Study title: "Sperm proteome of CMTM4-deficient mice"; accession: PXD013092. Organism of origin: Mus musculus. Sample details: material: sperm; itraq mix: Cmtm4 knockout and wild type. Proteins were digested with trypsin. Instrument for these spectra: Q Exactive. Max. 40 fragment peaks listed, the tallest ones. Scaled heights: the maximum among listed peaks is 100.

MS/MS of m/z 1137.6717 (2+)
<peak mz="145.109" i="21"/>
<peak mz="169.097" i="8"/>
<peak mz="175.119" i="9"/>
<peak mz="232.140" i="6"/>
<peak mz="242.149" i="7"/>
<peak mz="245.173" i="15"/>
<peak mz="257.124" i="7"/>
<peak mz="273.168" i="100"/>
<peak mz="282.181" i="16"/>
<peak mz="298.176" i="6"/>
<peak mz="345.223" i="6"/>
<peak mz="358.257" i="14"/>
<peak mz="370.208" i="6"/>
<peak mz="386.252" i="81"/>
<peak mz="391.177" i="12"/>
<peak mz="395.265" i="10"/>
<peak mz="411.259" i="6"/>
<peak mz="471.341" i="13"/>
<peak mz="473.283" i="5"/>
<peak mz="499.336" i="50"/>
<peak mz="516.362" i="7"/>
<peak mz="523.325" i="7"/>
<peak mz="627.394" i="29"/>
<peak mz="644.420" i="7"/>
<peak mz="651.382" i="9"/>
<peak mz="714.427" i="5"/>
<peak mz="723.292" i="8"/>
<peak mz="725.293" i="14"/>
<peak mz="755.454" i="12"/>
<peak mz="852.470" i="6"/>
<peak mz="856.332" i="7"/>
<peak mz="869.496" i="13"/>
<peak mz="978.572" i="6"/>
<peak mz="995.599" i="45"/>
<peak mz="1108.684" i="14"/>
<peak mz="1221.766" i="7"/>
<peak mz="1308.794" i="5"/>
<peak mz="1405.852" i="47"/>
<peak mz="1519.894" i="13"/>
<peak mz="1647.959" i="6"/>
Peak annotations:
175.119  y1
232.140  y2
345.223  y3
473.283  y4
714.427  y6
995.599  y9
1108.684  y10
1221.766  y11
1308.794  y12
1405.852  y13
1519.894  y14
1647.959  y15
273.168  b1
386.252  b2
499.336  b3
627.394  b4
755.454  b5
869.496  b6
978.572  y9-NH3
852.470  b6-NH3
245.173  a1
358.257  a2
471.341  a3
169.097  int. PA
242.149  int. IQ
257.124  int. QQ
282.181  int. LPA
298.176  int. PSL
370.208  int. IQQ
395.265  int. LLPA
411.259  int. PSLL
523.325  int. PALLQ
651.382  int. PALLQQ
145.109  intact tag
Putative peptide: (itraq4)-QIIQQNPSLLPALLQQIGR
Probability correct: 99%
Other contenders: none found
Modified residues: an iTRAQ 4-plex tag on the N-terminus
Elemental formula: C99[13C]3H176N29[15N]O28
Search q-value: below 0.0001
Protein match: UV excision repair protein RAD23 homolog B (Rad23b, P54728)
Species: Mus musculus
Precursor neutral mass: 2273.329 Da